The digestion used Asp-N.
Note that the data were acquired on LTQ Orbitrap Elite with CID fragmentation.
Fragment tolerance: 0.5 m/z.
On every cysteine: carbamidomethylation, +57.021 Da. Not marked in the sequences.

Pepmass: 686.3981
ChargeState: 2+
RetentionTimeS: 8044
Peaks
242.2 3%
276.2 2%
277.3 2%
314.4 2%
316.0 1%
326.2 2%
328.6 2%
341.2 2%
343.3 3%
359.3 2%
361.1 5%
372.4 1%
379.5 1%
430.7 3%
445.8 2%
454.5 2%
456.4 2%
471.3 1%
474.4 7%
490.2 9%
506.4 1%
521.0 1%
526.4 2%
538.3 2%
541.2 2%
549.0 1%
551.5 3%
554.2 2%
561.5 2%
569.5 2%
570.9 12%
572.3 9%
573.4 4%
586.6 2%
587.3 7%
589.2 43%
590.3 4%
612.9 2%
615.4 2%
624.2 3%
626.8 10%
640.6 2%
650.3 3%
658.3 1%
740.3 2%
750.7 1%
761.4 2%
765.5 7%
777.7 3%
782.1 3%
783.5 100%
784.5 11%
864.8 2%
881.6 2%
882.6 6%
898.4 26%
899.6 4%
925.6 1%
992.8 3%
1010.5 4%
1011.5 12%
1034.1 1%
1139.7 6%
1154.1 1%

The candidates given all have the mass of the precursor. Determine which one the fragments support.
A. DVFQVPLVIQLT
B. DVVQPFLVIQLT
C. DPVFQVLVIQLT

The answer is A, DVFQVPLVIQLT.

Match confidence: 0.99
Peaks accounted for: {"y3": 361.1, "b4": 490.2, "b5-NH3": 572.3, "b5": 589.2, "b5 iso1": 590.3, "y7-H2O": 765.5, "y7": 783.5, "y7 iso1": 784.5, "y8": 882.6, "b8": 898.4, "b8 iso1": 899.6, "y9": 1010.5, "b9": 1011.5}